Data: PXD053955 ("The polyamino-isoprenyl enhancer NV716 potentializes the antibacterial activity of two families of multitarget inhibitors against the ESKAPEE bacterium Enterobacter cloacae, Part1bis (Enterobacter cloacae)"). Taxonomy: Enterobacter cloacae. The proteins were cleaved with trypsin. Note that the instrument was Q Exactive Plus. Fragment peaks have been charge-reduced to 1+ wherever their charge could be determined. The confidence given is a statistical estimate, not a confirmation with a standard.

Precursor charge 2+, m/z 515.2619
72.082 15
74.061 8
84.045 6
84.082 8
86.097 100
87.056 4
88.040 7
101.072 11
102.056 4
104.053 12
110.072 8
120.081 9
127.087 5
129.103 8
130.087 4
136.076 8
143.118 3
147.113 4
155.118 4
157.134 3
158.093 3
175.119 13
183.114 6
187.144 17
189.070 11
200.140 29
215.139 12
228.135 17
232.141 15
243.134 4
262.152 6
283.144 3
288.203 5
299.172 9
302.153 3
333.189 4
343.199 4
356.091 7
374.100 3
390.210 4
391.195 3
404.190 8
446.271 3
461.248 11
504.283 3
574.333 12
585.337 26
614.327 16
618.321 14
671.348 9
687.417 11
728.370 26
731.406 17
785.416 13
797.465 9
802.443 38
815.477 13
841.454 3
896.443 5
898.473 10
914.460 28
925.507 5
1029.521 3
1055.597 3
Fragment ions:
L/I immonium 86.097
M immonium 104.053
y1-NH3 158.093
y1 175.119
b2 189.070
GLG internal 228.135
y2 232.141
b3 302.153
y4 404.190
y6 614.327
y7 671.348
y8 728.370
y9 841.454
y10 898.473
precursor 1029.521
Candidate: MGLGGPIGN(+0.98)GR
Probability correct: 98%
Modifications: deamidation on N9 | Elemental formula: C42H72N14O14S | Precursor error: +1.9 ppm | Intensity explained: 36% | Bonds covered: 8 of 10 | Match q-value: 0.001 | Order not shown by the fragments: P6-I7, G8-N9